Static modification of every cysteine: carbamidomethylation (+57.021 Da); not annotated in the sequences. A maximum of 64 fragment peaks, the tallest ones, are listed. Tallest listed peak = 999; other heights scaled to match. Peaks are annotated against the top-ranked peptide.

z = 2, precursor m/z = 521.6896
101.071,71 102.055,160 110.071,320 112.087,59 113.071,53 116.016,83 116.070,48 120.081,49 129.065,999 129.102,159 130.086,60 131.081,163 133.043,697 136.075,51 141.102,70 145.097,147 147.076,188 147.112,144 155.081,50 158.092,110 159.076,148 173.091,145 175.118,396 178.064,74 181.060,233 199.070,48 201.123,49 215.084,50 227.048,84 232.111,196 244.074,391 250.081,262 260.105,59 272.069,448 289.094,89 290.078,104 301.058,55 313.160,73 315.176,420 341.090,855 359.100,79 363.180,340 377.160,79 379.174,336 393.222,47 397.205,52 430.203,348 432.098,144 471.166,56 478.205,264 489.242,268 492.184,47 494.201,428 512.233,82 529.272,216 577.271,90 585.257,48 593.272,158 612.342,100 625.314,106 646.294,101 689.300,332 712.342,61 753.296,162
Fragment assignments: 175.118 [y1 +R]; 379.174 [y3 +GM[Oxidation]]; 494.201 [y4 +D]; 593.272 [y5 +V]; 753.296 [y6 +C]; 377.160 [y6^2+]; 290.078 [b2 +EC]; 158.092 [y1-NH3]; 315.176 [y3-CH4SO]; 430.203 [y4-CH4SO]; 529.272 [y5-CH4SO]; 689.300 [y6-CH4SO]; 272.069 [b2-H2O]; 432.098 [b3-H2O]; 102.055 [a1]; 112.087 [Imm-R-NH3]; 133.043 [Imm-C(cam)]
Best hit: ECCVDGM[Oxidation]R (very strong)
Mods: oxidation on M7
Monoisotopic mass: 1041.3678 Da
Error: -3.0 ppm
Backbone bonds with an ion: 5 of 7
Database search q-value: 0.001
Neutral mass: 1041.365 Da
Order taken from the database: E1-C2, G6-M7

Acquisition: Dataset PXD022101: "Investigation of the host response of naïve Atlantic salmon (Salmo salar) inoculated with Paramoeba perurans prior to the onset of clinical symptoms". The sample originates from Salmo salar. Sample details: material: blood serum. The proteins had been digested by trypsin. Acquired on Q Exactive with HCD.